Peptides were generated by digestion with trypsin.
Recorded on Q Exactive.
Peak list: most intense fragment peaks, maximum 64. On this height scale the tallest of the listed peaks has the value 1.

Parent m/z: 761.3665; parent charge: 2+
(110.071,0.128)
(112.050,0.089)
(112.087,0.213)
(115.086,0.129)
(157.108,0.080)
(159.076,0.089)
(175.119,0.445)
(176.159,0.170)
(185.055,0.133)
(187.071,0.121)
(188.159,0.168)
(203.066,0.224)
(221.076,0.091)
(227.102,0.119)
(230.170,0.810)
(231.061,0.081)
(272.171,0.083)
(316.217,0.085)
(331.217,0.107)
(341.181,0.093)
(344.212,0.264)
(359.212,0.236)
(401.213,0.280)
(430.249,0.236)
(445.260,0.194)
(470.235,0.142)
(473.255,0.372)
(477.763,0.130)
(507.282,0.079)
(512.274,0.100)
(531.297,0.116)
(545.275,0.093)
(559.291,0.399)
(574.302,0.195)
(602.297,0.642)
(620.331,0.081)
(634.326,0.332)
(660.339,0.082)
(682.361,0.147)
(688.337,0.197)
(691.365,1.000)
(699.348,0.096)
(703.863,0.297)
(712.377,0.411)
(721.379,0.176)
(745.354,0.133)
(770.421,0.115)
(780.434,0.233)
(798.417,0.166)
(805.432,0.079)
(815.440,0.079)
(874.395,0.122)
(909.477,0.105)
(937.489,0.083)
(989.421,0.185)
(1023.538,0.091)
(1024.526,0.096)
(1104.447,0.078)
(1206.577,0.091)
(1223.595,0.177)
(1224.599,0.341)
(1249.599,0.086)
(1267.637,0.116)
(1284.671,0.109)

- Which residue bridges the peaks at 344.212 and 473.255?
  The gap amounts to 129.043; the matching residue is glutamate (E) at residue mass 129.043.

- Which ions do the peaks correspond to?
  175.119 y1
401.213 y3
344.212 b1
473.255 b2
602.297 b3
699.348 b4
798.417 b5
477.763 b6++
157.108 y1-H2O
470.235 y4-H3PO4
937.489 b6-NH3
1023.538 b7-H3PO4
512.274 b7-H3PO4++
316.217 a1
445.260 a2
574.302 a3
770.421 a5
712.377 parent-H3PO4++
112.087 Imm-R-NH3
230.170 whole tag

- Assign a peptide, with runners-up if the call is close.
  (tmt)-NEEPVRS(ph)PER (0.99)

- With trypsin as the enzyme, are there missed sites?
  Missed cleavages: 1; C-terminal to R6.